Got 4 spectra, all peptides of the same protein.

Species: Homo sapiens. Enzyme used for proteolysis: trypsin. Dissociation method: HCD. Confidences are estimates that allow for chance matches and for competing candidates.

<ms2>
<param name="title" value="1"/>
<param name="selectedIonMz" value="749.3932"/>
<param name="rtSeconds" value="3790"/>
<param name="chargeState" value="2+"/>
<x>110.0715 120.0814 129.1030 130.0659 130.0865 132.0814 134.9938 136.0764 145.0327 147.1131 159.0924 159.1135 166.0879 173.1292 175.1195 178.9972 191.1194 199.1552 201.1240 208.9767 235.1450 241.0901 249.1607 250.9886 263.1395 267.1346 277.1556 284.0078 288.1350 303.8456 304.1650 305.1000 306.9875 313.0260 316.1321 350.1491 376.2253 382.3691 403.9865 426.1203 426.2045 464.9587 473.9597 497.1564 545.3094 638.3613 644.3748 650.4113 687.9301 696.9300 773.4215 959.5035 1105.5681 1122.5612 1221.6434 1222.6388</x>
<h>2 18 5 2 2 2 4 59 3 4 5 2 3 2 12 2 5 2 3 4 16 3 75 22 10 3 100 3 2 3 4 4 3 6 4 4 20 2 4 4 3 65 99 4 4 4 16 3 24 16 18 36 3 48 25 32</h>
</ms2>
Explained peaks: 175.1195 = y(1), 304.1650 = y(2), 545.3094 = y(4), 644.3748 = y(5), 773.4215 = y(6), 959.5035 = y(7), 1122.5612 = y(8), 1221.6434 = y(9), 277.1556 = b(2), 376.2253 = b(3), 249.1607 = a(2), 235.1450 = internal YV-CO, 263.1395 = internal YV, 288.1350 = internal WE-CO, 316.1321 = internal WE, 426.2045 = internal YVY, 136.0764 = Y immonium, 159.0924 = W immonium, 1222.6388 = y(9) M+1
Candidate sequences:
1) IYVYWEVQLER, probability 99%

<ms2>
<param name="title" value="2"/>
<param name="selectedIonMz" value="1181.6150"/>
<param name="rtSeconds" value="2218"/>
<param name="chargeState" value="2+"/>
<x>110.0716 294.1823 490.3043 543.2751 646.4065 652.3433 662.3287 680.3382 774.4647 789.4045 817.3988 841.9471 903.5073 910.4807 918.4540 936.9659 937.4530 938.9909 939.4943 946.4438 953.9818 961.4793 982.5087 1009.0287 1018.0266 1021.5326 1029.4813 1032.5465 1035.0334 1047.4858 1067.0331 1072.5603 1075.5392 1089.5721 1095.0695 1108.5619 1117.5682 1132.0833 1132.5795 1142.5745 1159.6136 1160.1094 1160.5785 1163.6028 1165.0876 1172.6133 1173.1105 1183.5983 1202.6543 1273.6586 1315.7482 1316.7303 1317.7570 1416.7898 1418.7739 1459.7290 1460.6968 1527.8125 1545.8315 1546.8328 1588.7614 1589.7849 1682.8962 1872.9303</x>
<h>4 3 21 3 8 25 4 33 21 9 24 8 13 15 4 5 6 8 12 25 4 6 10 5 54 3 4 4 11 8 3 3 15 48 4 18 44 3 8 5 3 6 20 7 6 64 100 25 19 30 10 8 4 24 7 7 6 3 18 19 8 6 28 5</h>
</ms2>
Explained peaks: 294.1823 = y(2), 490.3043 = y(4), 646.4065 = y(5), 774.4647 = y(6), 903.5073 = y(7), 1032.5465 = y(8), 1089.5721 = y(9), 1202.6543 = y(10), 1315.7482 = y(11), 1416.7898 = y(12), 1545.8315 = y(13), 1682.8962 = y(14), 841.9471 = y(14)²⁺, 910.4807 = y(15)²⁺, 938.9909 = y(16)²⁺, 982.5087 = y(17)²⁺, 1018.0266 = y(18)²⁺, 1075.5392 = y(19)²⁺, 1132.0833 = y(20)²⁺, 543.2751 = b(6), 680.3382 = b(7), 817.3988 = b(8), 946.4438 = b(9), 1047.4858 = b(10), 1160.5785 = b(11), 1273.6586 = b(12), 1459.7290 = b(14), 1588.7614 = b(15), 1872.9303 = b(17), 936.9659 = b(17)²⁺, 1035.0334 = b(19)²⁺, 1108.5619 = b(20)²⁺, 1527.8125 = y(13)-H2O, 1009.0287 = y(18)-H2O²⁺, 1067.0331 = y(19)-NH3²⁺, 662.3287 = b(7)-H2O, 1029.4813 = b(10)-H2O, 652.3433 = a(7), 789.4045 = a(8), 1132.5795 = a(11), 1172.6133 = prec-H2O²⁺, 1173.1105 = prec-NH3²⁺, 110.0716 = H immonium, 939.4943 = y(16)²⁺ M+1, 1546.8328 = y(13) M+1
Candidate sequences:
1) VLDASGHHETLIGEEQRPVFK, probability 99%

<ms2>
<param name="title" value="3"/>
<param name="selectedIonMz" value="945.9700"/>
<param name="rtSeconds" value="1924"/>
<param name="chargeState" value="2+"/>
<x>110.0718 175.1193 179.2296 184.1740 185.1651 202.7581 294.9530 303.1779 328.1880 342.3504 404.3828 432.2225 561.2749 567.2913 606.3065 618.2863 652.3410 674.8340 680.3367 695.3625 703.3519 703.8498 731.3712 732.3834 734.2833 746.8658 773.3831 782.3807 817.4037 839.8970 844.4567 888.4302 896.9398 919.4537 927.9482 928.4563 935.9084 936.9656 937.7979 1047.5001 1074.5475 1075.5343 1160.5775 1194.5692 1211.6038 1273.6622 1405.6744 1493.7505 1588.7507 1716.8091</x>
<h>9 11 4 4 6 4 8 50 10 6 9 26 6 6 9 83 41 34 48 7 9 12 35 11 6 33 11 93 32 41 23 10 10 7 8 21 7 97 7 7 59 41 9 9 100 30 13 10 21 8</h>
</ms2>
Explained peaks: 175.1193 = y(1), 303.1779 = y(2), 432.2225 = y(3), 618.2863 = y(5), 731.3712 = y(6), 844.4567 = y(7), 1074.5475 = y(9), 1211.6038 = y(10), 606.3065 = y(10)²⁺, 674.8340 = y(11)²⁺, 1405.6744 = y(12), 703.3519 = y(12)²⁺, 746.8658 = y(13)²⁺, 782.3807 = y(14)²⁺, 839.8970 = y(15)²⁺, 328.1880 = b(3), 680.3367 = b(7), 817.4037 = b(8), 1047.5001 = b(10), 1160.5775 = b(11), 1273.6622 = b(12), 1588.7507 = b(15), 1716.8091 = b(16), 1194.5692 = y(10)-NH3, 773.3831 = y(14)-H2O²⁺, 185.1651 = a(2), 652.3410 = a(7), 936.9656 = prec-H2O²⁺, 110.0718 = H immonium, 703.8498 = y(12)²⁺ M+1
Candidate sequences:
1) VLDASGHHETLIGEEQR, probability 99%

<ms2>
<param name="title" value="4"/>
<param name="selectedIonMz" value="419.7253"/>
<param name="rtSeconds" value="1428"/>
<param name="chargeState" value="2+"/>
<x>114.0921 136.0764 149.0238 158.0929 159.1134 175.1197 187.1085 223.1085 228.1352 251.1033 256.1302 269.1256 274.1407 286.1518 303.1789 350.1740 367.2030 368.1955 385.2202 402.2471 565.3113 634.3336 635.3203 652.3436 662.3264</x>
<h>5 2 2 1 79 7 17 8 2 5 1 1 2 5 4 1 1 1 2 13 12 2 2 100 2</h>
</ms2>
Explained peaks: 175.1197 = y(1), 303.1789 = y(2), 402.2471 = y(3), 565.3113 = y(4), 652.3436 = y(5), 187.1085 = b(2), 274.1407 = b(3), 158.0929 = y(1)-NH3, 286.1518 = y(2)-NH3, 385.2202 = y(3)-NH3, 634.3336 = y(5)-H2O, 635.3203 = y(5)-NH3, 367.2030 = y(6)-H2O²⁺, 256.1302 = b(3)-H2O, 159.1134 = a(2), 223.1085 = internal SY-CO, 228.1352 = internal VQ, 251.1033 = internal SY, 350.1740 = internal VSY, 136.0764 = Y immonium
Candidate sequences:
1) SVSYVQR, probability 99%

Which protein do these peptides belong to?
KICSTOR complex protein ITFG2 (ITFG2, Q969R8).

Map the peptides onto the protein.
SVSYVQR (3-9), VLDASGHHETLIGEEQR (100-116), VLDASGHHETLIGEEQRPVFK (100-120), IYVYWEVQLER (378-388).

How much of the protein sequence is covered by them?
The covered part amounts to 39 of 447 residues (9%).